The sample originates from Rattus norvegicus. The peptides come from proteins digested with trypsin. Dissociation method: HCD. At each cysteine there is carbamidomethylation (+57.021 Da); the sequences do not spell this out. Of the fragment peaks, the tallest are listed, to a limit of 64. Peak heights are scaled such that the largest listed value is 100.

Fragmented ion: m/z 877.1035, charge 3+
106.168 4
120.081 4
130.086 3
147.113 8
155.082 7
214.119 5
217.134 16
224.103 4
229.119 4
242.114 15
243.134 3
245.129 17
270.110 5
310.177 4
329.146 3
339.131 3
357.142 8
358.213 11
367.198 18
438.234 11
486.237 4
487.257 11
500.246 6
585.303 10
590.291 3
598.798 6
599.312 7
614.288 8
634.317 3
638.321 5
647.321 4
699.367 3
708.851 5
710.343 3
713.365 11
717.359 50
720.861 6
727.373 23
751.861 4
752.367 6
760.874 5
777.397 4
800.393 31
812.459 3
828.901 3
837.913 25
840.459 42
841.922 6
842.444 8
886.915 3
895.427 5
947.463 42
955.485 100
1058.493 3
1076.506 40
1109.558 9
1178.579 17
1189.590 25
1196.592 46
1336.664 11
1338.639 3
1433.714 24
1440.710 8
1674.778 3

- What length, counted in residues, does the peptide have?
  The peptide has 23 residues.

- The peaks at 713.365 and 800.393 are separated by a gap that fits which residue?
  Taking the difference yields 87.028, in agreement with serine (S), residue mass 87.032.

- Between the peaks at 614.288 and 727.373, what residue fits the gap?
  gap=113.085; residue=leucine or isoleucine (L/I); residue mass=113.084

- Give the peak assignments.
  * 120.081 = imm(F)
* 130.086 = y1-NH3
* 147.113 = y1
* 155.082 = int. PG
* 217.134 = int. PF-CO
* 229.119 = int. ID
* 242.114 = b4-NH3++
* 243.134 = int. LE
* 245.129 = int. PF
* 270.110 = int. DPG
* 310.177 = y2
* 357.142 = int. DPGS
* 358.213 = int. PFL
* 367.198 = y3
* 438.234 = y4
* 486.237 = int. PGSPF
* 487.257 = int. PFLE
* 500.246 = b4
* 585.303 = y5
* 590.291 = b11-NH3++
* 598.798 = b11++
* 614.288 = b5
* 638.321 = b12-H2O++
* 647.321 = b12++
* 708.851 = y12-NH3++
* 710.343 = b6-NH3
* 713.365 = y6
* 717.359 = y12++
* 720.861 = b13++
* 727.373 = b6
* 752.367 = y13-NH3++
* 760.874 = y13++
* 777.397 = b14++
* 800.393 = y7
* 812.459 = a7
* 828.901 = y15-H2O++
* 837.913 = y15++
* 840.459 = b7
* 841.922 = b15++
* 886.915 = y16-NH3++
* 895.427 = y16++
* 947.463 = y8
* 955.485 = b8
* 1058.493 = y9-H2O
* 1076.506 = y9
* 1109.558 = b10
* 1178.579 = b11-H2O
* 1189.590 = y10
* 1196.592 = b11
* 1336.664 = y11
* 1433.714 = y12
* 1440.710 = b13

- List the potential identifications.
  DRIDNLIDPGSPFLEFSQFAGYK (prob. 99%)

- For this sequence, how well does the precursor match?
  The expected m/z is 877.1026, making the error +1.0 ppm.

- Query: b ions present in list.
  b4, b5, b6, b7, b8, b10, b11, b12, b13, b14 and b15.